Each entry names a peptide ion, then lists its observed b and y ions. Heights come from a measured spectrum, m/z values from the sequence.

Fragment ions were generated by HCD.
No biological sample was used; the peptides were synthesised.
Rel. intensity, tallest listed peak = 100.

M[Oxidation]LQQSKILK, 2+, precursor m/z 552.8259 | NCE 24
147.113	91	y1
260.197	57	y2
261.127	49	b2
366.689	5	b6++
373.281	23	y3
389.185	40	b3
422.766	16	y7++
423.231	23	b7++
479.308	9	y8++
479.773	12	b8++
501.376	12	y4
517.244	17	b4
588.408	37	y5
604.276	13	b5
716.466	64	y6
732.371	21	b6
844.525	100	y7
845.455	88	b7
957.609	12	y8
958.539	86	b8

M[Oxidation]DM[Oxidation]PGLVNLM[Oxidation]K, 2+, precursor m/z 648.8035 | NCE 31
147.113	10	y1
263.070	55	b2
294.148	19	y2
407.232	11	y3
410.105	72	b3
444.255	12	y8++
507.158	1	b4
517.772	9	y9++
521.275	30	y4
564.179	4	b5
575.286	1	y10++
620.344	22	y5
677.263	5	b6
733.428	5	y6
776.332	4	b7
790.449	12	y7
887.502	100	y8
890.375	3	b8
1003.459	2	b9
1034.537	5	y9
1149.564	2	y10

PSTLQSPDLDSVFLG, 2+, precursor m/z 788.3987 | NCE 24
189.123	46	y2
286.140	2	b3
336.192	39	y3
399.224	8	b4
435.260	3	y4
522.292	3	y5
527.282	41	b5
614.314	28	b6
826.394	5	b8
939.478	10	b9
962.483	15	y9
1049.515	11	y10
1054.505	14	b10
1141.537	37	b11
1177.573	2	y11
1240.606	100	b12
1387.674	54	b13

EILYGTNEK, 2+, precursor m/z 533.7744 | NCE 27
147.113	2	y1
243.134	38	b2
276.155	1	y2
356.169	11	y6++
356.218	9	b3
390.198	5	y3
412.711	13	y7++
469.253	1	y8++
491.246	8	y4
519.281	1	b4
548.267	100	y5
711.331	96	y6
824.415	77	y7
937.499	1	y8

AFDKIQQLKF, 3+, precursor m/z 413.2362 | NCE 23
166.086	4	y1
219.113	8	b2
294.181	5	y2
332.195	1	y5++
334.140	1	b3
352.192	1	b6++
407.265	2	y3
416.222	1	b7++
452.784	8	y7++
462.235	1	b4
510.298	100	y8++
535.324	3	y4
575.319	5	b5
583.832	56	y9++
663.382	4	y5
703.377	1	b6
776.466	6	y6
831.436	1	b7
904.561	1	y7
944.520	1	b8
1019.588	1	y8